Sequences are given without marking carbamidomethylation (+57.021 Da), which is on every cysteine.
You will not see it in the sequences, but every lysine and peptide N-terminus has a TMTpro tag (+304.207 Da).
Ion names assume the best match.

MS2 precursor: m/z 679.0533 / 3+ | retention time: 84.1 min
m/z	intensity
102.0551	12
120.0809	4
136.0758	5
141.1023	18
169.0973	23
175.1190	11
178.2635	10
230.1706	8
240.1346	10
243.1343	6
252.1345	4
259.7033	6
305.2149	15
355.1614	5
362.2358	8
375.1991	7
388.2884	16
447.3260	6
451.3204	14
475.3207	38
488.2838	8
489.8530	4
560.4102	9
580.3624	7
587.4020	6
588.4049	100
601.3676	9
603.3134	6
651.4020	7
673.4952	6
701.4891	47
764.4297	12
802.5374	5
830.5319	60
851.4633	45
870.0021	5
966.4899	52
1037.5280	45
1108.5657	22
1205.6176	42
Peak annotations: 588.40 is b_3; 830.53 is b_5; 966.49 is y_8; 701.49 is b_4; 1037.53 is y_9; 851.46 is y_7; 1205.62 is y_11; 475.32 is b_2; 169.10 is PA internal; 1108.57 is y_10; 141.10 is PA-CO internal; 305.21 is whole tag; 764.43 is y_6; 102.06 is imm(E); 175.12 is y_1; 240.13 is PAA internal; 560.41 is a_3; 601.37 is y_5; 488.28 is y_4; 362.24 is b_1; 375.20 is y_3; 603.31 is y_11^2; 673.50 is a_4; 447.33 is a_2; 243.13 is IE internal; 355.16 is PAAN[+0.9840] internal; 802.54 is a_5; 136.08 is imm(Y)
Putative peptide: GLLIEPAAN[+0.9840]SYLLAER
How sure: 99%
Calculated mass: 2034.1322 Da | Backbone bonds with an ion: 14 of 15 | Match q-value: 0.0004 | Taxon: Mus musculus | Precursor neutral mass: 2034.138 Da

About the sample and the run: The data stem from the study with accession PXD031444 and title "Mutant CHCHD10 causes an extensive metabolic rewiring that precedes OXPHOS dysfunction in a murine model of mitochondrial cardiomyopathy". In terms of species, the sample is from Mus musculus. Conditions of this sample: material: heart. Enzyme used for proteolysis: trypsin. The instrument in this experiment was Orbitrap Fusion Lumos; ions were fragmented by HCD.